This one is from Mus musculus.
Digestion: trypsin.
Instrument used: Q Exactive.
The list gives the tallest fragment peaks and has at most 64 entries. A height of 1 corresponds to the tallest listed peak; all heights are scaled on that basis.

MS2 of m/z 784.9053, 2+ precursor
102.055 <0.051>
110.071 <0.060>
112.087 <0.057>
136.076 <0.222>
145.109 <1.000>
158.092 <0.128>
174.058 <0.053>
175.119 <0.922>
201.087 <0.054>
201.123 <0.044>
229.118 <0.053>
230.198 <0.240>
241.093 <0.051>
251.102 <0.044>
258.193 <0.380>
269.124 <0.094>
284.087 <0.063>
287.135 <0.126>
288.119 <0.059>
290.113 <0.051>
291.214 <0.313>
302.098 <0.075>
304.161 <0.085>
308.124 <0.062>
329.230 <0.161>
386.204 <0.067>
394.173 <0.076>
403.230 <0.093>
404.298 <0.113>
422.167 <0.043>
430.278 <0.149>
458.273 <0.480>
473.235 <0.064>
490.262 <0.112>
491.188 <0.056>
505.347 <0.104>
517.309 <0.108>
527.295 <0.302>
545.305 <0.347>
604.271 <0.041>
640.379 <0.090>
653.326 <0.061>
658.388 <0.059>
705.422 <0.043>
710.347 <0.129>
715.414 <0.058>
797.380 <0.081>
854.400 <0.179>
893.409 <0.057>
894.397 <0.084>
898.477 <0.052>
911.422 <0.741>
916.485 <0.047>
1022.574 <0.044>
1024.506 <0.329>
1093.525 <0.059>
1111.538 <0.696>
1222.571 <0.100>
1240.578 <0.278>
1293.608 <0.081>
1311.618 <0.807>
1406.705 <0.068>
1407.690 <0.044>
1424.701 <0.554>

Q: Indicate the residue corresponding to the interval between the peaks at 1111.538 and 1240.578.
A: The residue mass of glutamate (E) is 129.043, which matches the gap of 129.040.

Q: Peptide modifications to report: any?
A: Yes. Present: an iTRAQ 4-plex tag on the N-terminus.

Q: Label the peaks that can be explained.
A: y1 = 175.12, y2 = 304.16, y3 = 403.23, y4 = 490.26, y5 = 653.33, y6 = 710.35, y7 = 797.38, y8 = 854.40, y9 = 911.42, y10 = 1024.51, y11 = 1111.54, y12 = 1240.58, y13 = 1311.62, b1 = 258.19, b2 = 329.23, b3 = 458.27, b4 = 545.31, b5 = 658.39, b6 = 715.41, b9 = 916.49, y1-NH3 = 158.09, y2-NH3 = 287.14, y3-NH3 = 386.20, y4-NH3 = 473.24, y9-H2O = 893.41, y9-NH3 = 894.40, y11-H2O = 1093.53, y12-H2O = 1222.57, y13-H2O = 1293.61, b4-H2O = 527.30, b5-H2O = 640.38, b9-H2O = 898.48, a1 = 230.20, a3 = 430.28, a4 = 517.31, internal AE = 201.09, internal SL = 201.12, internal VE = 229.12, internal YS = 251.10, internal AES = 288.12, internal SGY-H2O = 290.11, internal SGY = 308.12, imm(E) = 102.06, imm(R-NH3) = 112.09, imm(Y) = 136.08, tag ion = 145.11

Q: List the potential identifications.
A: [+144.1021]-IAESLGGSGYSVER 99%

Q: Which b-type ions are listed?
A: b1, b2, b3, b4, b5, b6 and b9.

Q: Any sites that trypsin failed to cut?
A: None.

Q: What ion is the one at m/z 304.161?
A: m/z 304.161 is labelled y2, which refers to the last 2 residues (ER), charge 1+.

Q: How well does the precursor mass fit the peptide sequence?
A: Calculation gives m/z 784.9055, hence an error of -0.2 ppm.